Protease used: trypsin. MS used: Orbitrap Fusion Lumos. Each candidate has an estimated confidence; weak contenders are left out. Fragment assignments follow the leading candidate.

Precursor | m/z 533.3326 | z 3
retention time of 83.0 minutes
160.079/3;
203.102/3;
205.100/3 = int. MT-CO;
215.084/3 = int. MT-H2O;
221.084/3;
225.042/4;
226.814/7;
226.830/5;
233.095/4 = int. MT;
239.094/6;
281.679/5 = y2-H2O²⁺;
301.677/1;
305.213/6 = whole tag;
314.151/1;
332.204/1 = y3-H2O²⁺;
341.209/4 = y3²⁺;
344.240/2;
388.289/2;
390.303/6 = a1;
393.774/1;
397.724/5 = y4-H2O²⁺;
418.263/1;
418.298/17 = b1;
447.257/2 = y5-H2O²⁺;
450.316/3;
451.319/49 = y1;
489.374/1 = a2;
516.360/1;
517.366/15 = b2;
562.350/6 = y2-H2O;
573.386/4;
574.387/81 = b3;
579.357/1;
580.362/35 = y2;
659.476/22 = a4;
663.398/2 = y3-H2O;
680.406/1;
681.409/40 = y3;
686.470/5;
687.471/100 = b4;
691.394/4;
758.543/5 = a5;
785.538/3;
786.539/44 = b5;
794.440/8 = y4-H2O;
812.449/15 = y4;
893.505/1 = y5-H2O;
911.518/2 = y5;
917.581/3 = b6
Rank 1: [+304.2071]-LVGLVMTEK[+304.2071]
Probability correct: 0.99
Chemical formula: C60[13C]14H130N12[15N]4O19S | Calculated mass: 1596.9770 Da | Error: -0.6 ppm | Share of listed intensity explained: 89% | Cleavages seen: 8 of 8 | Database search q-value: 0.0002